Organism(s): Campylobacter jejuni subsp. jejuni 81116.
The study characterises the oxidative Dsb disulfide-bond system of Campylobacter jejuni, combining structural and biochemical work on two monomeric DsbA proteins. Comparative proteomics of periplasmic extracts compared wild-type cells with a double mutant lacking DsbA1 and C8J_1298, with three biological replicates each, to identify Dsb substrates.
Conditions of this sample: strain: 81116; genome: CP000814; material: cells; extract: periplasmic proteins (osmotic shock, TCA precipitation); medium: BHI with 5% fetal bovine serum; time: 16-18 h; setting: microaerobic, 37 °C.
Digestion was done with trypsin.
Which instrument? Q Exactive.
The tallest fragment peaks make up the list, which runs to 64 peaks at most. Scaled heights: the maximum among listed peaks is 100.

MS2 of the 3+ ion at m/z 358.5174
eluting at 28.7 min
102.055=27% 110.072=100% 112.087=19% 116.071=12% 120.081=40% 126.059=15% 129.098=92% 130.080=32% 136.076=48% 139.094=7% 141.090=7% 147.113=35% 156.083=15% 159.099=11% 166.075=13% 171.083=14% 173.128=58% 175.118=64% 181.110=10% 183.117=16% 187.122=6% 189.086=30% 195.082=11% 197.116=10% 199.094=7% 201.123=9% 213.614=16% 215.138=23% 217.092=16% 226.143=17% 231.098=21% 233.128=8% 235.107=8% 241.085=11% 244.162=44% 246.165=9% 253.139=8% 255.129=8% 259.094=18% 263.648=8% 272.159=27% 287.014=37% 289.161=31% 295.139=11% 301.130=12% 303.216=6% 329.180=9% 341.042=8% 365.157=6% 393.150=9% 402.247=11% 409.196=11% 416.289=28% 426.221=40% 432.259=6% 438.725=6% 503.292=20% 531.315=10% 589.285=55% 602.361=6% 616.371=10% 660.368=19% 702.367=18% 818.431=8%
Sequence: IEEIYHNR (prob. 99%)
Mods: none | Calculated monoisotopic mass: 1072.5302 Da | Mass error: +0.2 ppm | Bonds covered: 5 of 7 | Residues whose order the peaks leave open: I1-E3
Labelled peaks:
y1 175.118
y2 289.161
y3 426.221
y3 2+ 213.614
y4 589.285
y5 702.367
y3-NH3 409.196
a2 215.138
imm E 102.055
imm H 110.072
imm R-NH3 112.087
imm Y 136.076